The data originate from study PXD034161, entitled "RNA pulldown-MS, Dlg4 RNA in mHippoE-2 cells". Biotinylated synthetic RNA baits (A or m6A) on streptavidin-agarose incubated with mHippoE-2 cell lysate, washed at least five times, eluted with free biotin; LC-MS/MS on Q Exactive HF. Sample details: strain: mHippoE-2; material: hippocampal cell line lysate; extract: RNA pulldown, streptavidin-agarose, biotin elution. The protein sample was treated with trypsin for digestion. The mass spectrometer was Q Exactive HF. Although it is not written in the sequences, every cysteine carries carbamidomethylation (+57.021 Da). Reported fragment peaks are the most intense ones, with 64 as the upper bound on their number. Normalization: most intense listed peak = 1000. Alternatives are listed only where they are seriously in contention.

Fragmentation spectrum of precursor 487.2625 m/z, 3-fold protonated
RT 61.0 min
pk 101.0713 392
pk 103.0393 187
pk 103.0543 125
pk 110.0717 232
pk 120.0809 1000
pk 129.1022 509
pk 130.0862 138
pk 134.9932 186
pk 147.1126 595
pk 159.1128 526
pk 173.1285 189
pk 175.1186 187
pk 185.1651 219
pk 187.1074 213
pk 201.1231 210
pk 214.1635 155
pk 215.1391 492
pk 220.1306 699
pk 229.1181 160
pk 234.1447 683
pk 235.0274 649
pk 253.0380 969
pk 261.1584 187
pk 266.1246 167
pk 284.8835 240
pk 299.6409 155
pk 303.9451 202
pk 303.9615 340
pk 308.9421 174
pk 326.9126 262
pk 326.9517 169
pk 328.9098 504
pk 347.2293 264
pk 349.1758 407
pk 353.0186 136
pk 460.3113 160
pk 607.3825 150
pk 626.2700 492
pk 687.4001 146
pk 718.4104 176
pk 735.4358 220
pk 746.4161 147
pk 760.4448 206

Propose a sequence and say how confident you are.
AGHVCTVQFLISK - 0.99

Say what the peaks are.
101.0713 a2, 110.0717 immonium H, 120.0809 immonium F, 129.1022 y1-H2O, 130.0862 y1-NH3, 147.1126 y1, 234.1447 y2, 266.1246 b3, 347.2293 y3, 460.3113 y4, 607.3825 y5, 626.2700 b6, 718.4104 y6-NH3, 735.4358 y6

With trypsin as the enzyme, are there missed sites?
No.

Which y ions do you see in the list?
y1, y2, y3, y4, y5 and y6.

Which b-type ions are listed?
b3 and b6.